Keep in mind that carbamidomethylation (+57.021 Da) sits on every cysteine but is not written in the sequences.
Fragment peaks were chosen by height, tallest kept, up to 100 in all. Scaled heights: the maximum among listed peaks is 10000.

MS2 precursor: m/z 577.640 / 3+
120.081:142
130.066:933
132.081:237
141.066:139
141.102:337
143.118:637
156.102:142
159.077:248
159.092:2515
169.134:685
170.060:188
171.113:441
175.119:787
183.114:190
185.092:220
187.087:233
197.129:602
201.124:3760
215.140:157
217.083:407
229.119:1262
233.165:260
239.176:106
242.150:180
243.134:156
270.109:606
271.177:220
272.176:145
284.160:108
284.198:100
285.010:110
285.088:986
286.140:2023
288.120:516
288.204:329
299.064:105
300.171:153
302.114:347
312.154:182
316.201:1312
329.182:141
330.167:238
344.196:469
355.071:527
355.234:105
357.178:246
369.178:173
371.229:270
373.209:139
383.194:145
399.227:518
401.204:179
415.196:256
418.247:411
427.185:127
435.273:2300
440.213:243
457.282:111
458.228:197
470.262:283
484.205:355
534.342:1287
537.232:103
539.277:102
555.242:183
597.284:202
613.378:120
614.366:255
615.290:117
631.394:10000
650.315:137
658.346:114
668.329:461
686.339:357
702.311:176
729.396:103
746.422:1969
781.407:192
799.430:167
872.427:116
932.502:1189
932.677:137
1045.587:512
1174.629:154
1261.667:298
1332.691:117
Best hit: DLGIASELWDPVFIR
Match confidence: 0.99
Modifications: none; Chemical formula: C81H123N19O23; Calculated monoisotopic mass: 1729.9039 Da; Explained intensity: 84%; Residues whose order the peaks leave open: D1-L2
Fragment ions: 631.394 y5; 201.124 a2; 159.092 Imm-W; 435.273 y3; 286.140 b3; 746.422 y6; 316.201 y5^2; 534.342 y4; 229.119 b2; 932.502 y7; 175.119 y1; 169.134 internal-PV-28; 143.118 internal-LG-28; 270.109 internal-ASE-18; 197.129 internal-PV; 399.227 b4; 288.120 internal-ASE; 1045.587 y8; 344.196 internal-PVF; 668.329 b7-18; 171.113 internal-LG; 418.247 y3-17; 217.083 internal-SE; 686.339 b7; 302.114 internal-WD; 288.204 y2; 1261.667 y10; 470.262 b5; 371.229 a4; 415.196 internal-LWD; 614.366 y5-17; 159.077 internal-AS; 330.167 internal-SEL; 271.177 y2-17; 781.407 b8-18; 312.154 internal-DPV; 242.150 internal-GIA; 401.204 internal-IASE; 215.140 internal-EL-28; 243.134 internal-EL; 1174.629 y9; 300.171 internal-LW; 272.176 internal-LW-28; 120.081 Imm-F; 329.182 internal-GIAS; 141.066 internal-AS-18; 1332.691 y11; 658.346 y11-17^2; 457.282 internal-PVFI; 355.234 internal-LGIA; 729.396 y6-17; 284.198 internal-LGI

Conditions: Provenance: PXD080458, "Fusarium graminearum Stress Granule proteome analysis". Material from Fusarium graminearum was analysed. Sample conditions: extract: stress granule-enriched fraction. The protease used was trypsin. Acquisition was done on Q Exactive.